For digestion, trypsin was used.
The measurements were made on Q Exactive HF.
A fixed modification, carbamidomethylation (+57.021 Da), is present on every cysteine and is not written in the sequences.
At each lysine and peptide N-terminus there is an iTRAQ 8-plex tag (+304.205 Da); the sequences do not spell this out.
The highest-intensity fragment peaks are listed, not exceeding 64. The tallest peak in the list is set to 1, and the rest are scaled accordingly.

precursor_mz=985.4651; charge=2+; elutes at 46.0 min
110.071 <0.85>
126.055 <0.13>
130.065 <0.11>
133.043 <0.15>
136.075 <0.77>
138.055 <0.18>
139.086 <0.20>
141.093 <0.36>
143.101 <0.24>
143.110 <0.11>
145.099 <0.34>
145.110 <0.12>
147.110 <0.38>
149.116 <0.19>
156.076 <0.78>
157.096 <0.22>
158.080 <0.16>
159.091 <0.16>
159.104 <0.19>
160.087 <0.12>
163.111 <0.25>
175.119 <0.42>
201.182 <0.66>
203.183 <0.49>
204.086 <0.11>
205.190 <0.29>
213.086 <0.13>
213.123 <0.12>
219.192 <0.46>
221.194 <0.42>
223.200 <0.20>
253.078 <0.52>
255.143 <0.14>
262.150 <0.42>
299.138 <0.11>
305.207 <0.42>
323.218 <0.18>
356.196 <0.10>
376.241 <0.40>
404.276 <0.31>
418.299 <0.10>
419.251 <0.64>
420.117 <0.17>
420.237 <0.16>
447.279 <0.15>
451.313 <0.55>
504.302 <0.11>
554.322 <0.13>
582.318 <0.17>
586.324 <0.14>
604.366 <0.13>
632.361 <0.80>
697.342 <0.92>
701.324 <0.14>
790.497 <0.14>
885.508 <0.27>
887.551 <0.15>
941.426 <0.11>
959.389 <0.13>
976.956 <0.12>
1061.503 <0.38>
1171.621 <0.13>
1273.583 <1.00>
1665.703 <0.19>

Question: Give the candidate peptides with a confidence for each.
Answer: NYDPDNFVYFESR (0.99)

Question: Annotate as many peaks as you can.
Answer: y1 +R 175.119; y2 +S 262.150; y5 +YFE 701.324; y8 +NFV 1061.503; y10 +PD 1273.583; b1 +N 419.251; b2 +Y 582.318; b3 +D 697.342; a2 554.322; precursor-NH3++ 976.956; immonium Y 136.075

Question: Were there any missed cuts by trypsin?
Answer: None were missed.

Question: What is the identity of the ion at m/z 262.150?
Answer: Assignment for m/z 262.150: y2, i.e. the last 2 residues (SR), charge 1+.